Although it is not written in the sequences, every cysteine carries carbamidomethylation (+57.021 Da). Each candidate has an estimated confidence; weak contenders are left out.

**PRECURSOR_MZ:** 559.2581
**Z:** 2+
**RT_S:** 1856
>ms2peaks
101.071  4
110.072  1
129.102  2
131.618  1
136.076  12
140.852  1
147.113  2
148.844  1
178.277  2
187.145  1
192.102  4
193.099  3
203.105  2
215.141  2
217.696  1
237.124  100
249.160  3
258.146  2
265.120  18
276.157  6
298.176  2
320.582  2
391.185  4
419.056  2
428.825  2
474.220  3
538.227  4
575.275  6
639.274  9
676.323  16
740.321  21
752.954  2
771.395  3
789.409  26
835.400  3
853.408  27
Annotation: 147.113 [y1]; 276.157 [y2]; 391.185 [y3]; 538.227 [y4]; 639.274 [y5]; 740.321 [y6]; 853.408 [y7]; 265.120 [b2]; 258.146 [y2-H2O]; 474.220 [y4-CH4SO]; 575.275 [y5-CH4SO]; 676.323 [y6-CH4SO]; 789.409 [y7-CH4SO]; 835.400 [y7-H2O]; 237.124 [a2]; 187.145 [internal LT-CO]; 203.105 [internal TT]; 215.141 [internal LT]; 136.076 [imm. Y]
Interpretation: TYLTTM(ox)DEK - confident, 99%
Modified residues: oxidation on M6
Molecular formula: C47H76N10O19S
Error: +0.7 ppm
Cleavages seen: 7 of 8
Source protein: Apolipoprotein C-II (APOC2, A0A6J2F1S5)
Organism: Zalophus californianus

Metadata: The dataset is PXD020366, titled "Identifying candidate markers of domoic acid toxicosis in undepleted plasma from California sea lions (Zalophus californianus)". Sample origin: Zalophus californianus. Conditions of this sample: material: plasma, undepleted. Proteolysis: trypsin. MS/MS acquired on Orbitrap Fusion Lumos.